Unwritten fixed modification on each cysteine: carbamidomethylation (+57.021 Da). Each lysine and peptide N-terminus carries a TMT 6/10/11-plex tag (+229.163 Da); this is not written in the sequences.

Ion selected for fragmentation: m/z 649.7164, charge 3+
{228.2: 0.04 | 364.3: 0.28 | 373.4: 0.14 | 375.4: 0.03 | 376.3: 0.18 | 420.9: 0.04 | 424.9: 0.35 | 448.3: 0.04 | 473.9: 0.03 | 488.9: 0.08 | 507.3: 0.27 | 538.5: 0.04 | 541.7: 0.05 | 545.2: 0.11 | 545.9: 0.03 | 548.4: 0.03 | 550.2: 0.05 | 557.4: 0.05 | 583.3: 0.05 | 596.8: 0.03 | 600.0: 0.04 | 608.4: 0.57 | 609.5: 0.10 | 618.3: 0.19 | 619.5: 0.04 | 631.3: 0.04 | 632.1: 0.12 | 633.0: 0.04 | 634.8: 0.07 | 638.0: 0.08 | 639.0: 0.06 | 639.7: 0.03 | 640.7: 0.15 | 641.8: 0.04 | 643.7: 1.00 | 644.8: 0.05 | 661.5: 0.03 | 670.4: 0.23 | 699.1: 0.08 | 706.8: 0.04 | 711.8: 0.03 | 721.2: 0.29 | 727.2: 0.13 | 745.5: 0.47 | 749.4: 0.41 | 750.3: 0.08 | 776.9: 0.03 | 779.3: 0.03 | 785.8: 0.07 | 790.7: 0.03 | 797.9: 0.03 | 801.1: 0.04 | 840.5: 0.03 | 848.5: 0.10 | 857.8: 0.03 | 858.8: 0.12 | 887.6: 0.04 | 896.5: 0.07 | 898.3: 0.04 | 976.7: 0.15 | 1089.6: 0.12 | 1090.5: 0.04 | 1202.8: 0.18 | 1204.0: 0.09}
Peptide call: FAGLMVQLLHTMK
Confidence: 99%
Chemical formula: C84[13C]8H153N19[15N]2O20S2; Precursor mass error: +1.2 ppm; Explained intensity: 71%; Backbone bonds with an ion: 10 of 12; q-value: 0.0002; Source protein: Ribosomal RNA small subunit methyltransferase NEP1 (PAPYR_2364, A0ABQ8UUT8); Location: 115-127; Precursor neutral mass: 1946.127 Da
Assigned peaks: 373.4 y4++ | 376.3 y1+ | 424.9 b6++ | 448.3 b2+ | 488.9 b7++ | 507.3 y2+ | 545.2 b8++ | 600.0 y8++ | 608.4 y3+ | 609.5 y3+ M+1 | 618.3 b4+ | 643.7 precursor-H2O+++ | 670.4 b10++ | 721.2 b11++ | 745.5 y4+ | 749.4 b5+ | 750.3 b5+ M+1 | 840.5 y5-H2O+ | 848.5 b6+ | 858.8 y5+ | 976.7 b7+ | 1089.6 b8+ | 1090.5 b8+ M+1 | 1202.8 b9+ | 1204.0 b9+ M+1

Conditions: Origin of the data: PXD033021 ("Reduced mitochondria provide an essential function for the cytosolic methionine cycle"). Biological source: Paratrimastix pyriformis. The sample: material: cells; tmt channels: differential centrifugation subcellular fractions (LOPIT). The protein sample was treated with trypsin for digestion. The mass spectrometer used was Orbitrap Fusion, with CID as the fragmentation method. Low-resolution MS/MS; allow 0.5 m/z on fragment masses.